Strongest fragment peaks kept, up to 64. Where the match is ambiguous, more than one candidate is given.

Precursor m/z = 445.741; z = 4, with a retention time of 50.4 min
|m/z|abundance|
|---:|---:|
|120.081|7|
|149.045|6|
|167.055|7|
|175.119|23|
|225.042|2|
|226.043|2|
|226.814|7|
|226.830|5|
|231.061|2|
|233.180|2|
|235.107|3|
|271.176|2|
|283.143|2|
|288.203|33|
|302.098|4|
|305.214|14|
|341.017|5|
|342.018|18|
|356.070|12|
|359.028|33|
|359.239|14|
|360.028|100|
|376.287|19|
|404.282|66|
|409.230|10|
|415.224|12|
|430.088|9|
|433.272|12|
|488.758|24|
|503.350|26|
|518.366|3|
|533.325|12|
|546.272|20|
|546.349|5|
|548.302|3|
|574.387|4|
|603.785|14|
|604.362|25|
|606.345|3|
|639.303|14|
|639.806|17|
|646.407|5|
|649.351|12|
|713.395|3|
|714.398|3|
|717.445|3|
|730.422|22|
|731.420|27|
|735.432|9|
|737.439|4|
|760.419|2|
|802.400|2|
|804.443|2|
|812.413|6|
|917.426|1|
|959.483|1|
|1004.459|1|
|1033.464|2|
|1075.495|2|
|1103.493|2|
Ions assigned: y1 +R = 175.119; y3 +PH = 409.230; y6²⁺ +YTR = 415.224; y7²⁺ +F = 488.758; y8²⁺ +D = 546.272; y9²⁺ +D = 603.785; y10²⁺ +A = 639.303; b1 +[TMTpro]-V = 404.282; b2 +V = 503.350; b3 +A = 574.387; b5 +DD = 804.443; y4-NH3 = 548.302; y5-NH3 = 649.351; y6-NH3 = 812.413; y7-NH3 = 959.483; a1 = 376.287; ADD internal = 302.098; imm(F) = 120.081; cleaved tag = 305.214; y10²⁺+i = 639.806
Suggested sequence: [TMTpro]-VVADDFYTRPHR 99%
Backbone bonds with an ion: 8 of 11 | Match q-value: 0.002 | Precursor neutral mass: 1778.935 Da

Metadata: Protease for the digest: trypsin. Note that the instrument was Orbitrap Fusion Lumos.